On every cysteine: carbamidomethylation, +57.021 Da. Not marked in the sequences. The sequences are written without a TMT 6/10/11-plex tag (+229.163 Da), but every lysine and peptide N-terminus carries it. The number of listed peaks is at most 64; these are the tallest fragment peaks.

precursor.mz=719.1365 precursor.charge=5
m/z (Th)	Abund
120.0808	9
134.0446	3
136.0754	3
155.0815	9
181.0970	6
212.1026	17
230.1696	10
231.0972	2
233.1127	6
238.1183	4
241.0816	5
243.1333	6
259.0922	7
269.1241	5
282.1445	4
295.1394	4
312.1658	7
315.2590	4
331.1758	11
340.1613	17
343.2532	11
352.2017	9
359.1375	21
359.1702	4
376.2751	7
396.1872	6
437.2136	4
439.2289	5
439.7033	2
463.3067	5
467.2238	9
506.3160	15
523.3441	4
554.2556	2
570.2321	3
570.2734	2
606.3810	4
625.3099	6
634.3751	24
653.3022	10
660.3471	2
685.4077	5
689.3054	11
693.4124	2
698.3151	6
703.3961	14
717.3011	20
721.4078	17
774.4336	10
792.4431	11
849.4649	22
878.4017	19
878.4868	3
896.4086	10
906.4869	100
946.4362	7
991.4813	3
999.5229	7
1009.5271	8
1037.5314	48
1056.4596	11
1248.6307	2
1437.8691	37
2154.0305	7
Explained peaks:
134.0446	y1 +D
233.1127	y2 +V
946.4362	y9
343.2532	b1 +L
506.3160	b2 +Y
634.3751	b3 +Q
721.4078	b4 +S
792.4431	b5 +A
849.4649	b6 +G
906.4869	b7 +G
1037.5314	b8 +M
1248.6307	b11 +PGG
703.3961	b4-H2O
774.4336	b5-H2O
315.2590	a1
606.3810	a3
693.4124	a4
878.4868	a7
1009.5271	a8
155.0815	internal PG
212.1026	internal PGG
231.0972	internal EE-CO
241.0816	internal EE-H2O
243.1333	internal IE
259.0922	internal EE
269.1241	internal PGGG
282.1445	internal PPS
340.1613	internal PGGGA
359.1375	internal PGGM[Oxidation]
359.1702	internal PGGF
396.1872	internal PPSGG
437.2136	internal PGGGAP
467.2238	internal PPSGGA
570.2734	internal PTIEE
120.0808	imm(F)
136.0754	imm(Y)
230.1696	intact tag
Best candidate: LYQSAGGMPGGM[Oxidation]PGGFPGGGAPPSGGASSGPTIEEVD
Reliability: 90%
Chemical formula: C151[13C]4H236N39[15N]O54S2
Mass error: -1.0 ppm
Intensity explained: 67%
Cleavages seen: 12 of 36
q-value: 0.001
Source protein: Heat shock cognate 71 kDa protein (HSPA8, P11142)
Taxon: Homo sapiens
Order taken from the database: P9-G11, M12-S28, S29-E35

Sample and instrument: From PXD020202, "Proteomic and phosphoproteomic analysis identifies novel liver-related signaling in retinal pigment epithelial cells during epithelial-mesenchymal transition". Organism: Homo sapiens. Sample conditions: strain: hiPSC-derived retinal pigment epithelium (from IMR-90 fibroblast iPSCs); material: cells. Proteins were proteolysed with trypsin. Instrument: Q Exactive. Note that fragments of known charge are reported as if singly charged.